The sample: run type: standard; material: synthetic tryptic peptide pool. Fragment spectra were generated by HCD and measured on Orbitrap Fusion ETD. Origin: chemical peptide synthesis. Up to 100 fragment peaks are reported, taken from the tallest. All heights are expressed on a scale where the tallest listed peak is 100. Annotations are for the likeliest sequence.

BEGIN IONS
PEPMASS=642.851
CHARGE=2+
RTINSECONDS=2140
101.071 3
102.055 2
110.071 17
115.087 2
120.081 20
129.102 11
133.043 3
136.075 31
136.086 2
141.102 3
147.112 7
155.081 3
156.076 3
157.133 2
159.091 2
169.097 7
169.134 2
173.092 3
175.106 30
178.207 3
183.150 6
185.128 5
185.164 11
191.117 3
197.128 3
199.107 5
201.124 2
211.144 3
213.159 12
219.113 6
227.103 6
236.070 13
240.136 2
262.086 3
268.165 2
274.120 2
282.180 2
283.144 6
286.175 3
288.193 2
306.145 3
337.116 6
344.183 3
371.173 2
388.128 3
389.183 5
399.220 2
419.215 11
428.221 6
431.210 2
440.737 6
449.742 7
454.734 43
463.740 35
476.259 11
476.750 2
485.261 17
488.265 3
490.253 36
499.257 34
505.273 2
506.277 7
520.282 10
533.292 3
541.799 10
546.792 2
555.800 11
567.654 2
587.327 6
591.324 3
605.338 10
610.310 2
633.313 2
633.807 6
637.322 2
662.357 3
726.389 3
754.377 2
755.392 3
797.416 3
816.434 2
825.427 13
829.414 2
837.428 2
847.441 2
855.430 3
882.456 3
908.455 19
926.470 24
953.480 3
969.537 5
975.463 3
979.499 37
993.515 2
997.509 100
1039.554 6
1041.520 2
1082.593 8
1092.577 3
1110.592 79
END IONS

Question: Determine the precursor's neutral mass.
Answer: Take the m/z, subtract 1.00728, multiply what remains by 2, and you get 1283.687 Da.

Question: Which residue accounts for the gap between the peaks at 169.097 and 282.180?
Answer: A gap of 113.083 fits leucine or isoleucine (L/I), residue mass 113.084.

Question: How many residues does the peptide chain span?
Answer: Residue count: 13.

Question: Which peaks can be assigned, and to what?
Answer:
| m/z | ion |
|---|---|
| 175.106 | y2 |
| 288.193 | y3 |
| 169.097 | b2 |
| 282.180 | b3 |
| 506.277 | b5 |
| 605.338 | b6 |
| 662.357 | b7 |
| 825.427 | b8 |
| 926.470 | b9 |
| 463.740 | b9(2+) |
| 997.509 | b10 |
| 499.257 | b10(2+) |
| 1110.592 | b11 |
| 555.800 | b11(2+) |
| 488.265 | b5-18 |
| 587.327 | b6-18 |
| 908.455 | b9-18 |
| 454.734 | b9-18(2+) |
| 979.499 | b10-18 |
| 490.253 | b10-18(2+) |
| 1092.577 | b11-18 |
| 546.792 | b11-18(2+) |
| 141.102 | a2 |
| 1082.593 | a11 |
| 155.081 | internal TA-18 |
| 157.133 | internal AL-28 |
| 173.092 | internal TA |
| 183.150 | internal PL-28 |
| 185.128 | internal AL |
| 185.164 | internal LV-28 |
| 211.144 | internal PL |
| 213.159 | internal LV |
| 268.165 | internal TAL-18 |
| 286.175 | internal TAL |
| 591.324 | internal PLHSVG |
| 110.071 | imm. H |
| 136.075 | imm. Y |

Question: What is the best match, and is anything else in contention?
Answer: {"APLHSVGYTALVG": "near certain, 99%"}

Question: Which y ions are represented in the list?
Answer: y2 and y3.

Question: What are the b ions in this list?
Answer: b2, b3, b5, b6, b7, b8, b9, b10 and b11.

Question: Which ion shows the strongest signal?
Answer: The annotation at m/z 997.509 is b10, which stands for the first 10 residues (APLHSVGYTA), charge 1+.

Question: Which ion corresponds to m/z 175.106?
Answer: The signal at m/z 175.106 corresponds to y2, namely the last 2 residues (VG), charge 1+.